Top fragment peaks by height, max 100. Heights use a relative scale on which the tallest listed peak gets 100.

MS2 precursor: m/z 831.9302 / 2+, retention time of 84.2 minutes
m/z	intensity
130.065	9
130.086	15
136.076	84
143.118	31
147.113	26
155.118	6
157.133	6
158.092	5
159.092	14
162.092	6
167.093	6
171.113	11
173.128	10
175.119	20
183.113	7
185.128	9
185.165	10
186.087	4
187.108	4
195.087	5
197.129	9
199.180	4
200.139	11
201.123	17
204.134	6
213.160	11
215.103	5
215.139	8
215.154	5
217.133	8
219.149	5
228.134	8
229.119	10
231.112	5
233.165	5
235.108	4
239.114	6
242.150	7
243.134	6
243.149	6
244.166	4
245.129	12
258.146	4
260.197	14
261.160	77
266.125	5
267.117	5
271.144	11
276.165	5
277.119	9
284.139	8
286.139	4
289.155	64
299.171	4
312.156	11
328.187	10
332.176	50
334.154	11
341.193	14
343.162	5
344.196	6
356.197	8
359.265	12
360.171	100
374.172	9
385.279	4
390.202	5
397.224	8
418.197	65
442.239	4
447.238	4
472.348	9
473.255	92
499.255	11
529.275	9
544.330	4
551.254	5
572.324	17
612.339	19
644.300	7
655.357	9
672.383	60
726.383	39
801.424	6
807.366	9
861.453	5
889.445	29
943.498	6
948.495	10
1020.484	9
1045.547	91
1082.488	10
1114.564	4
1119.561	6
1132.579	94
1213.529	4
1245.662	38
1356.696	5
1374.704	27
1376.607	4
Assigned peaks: y(1) +R = 175.119, y(2) +T = 276.165, y(5) +PWI = 672.383, y(6) +E = 801.424, y(7) +F = 948.495, y(8) +P = 1045.547, y(9) +S = 1132.579, y(10) +I = 1245.662, y(11) +E = 1374.704, b(2) +[Acetyl]-VF = 289.155, b(3) +E = 418.197, y(1)-NH3 = 158.092, y(5)-NH3 = 655.357, y(9)-H2O = 1114.564, y(11)-H2O = 1356.696, b(2)-H2O = 271.144, a(2) = 261.160, a(3) = 390.202, internal PFE = 374.172, internal PWI = 397.224, immonium W = 159.092
Peptide: [Acetyl]-VFEISPFEPWITR [near certain]
Formula: C81H115N17O21
Theoretical neutral mass: 1661.8453 Da
Source protein: NADH dehydrogenase [ubiquinone] 1 alpha subcomplex subunit 9, mitochondrial (NDUFA9, Q16795)
Position in protein: 304-316
Measured neutral mass: 1661.846 Da
Order taken from the database: V1-F2, P9-I11
Probable co-eluting peptide: VDIVAINDPFIDLNYMVYM[Oxidation]FQYDSTHGK, charge 4, m/z 831.90; its peaks: y(1) = 147.113, y(2) = 204.134, b(2) = 215.103, b(3) = 328.187, y(3) = 341.193, y(4) = 442.239, y(5) = 529.275, y(6) = 644.300, y(7) = 807.366, y(9) = 1082.488

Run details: The origin of the sample is Homo sapiens. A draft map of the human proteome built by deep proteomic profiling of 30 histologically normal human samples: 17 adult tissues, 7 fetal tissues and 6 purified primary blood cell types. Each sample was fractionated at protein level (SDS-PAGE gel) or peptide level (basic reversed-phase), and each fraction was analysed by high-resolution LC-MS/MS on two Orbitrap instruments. Sample conditions: clinical group: histologically normal; time: fetal; material: heart; extract: SDS-PAGE gel protein fractionation; method: gel fractionation, LTQ Orbitrap Velos; fraction: 18. Proteolysis: trypsin. Peptide fragmentation: HCD.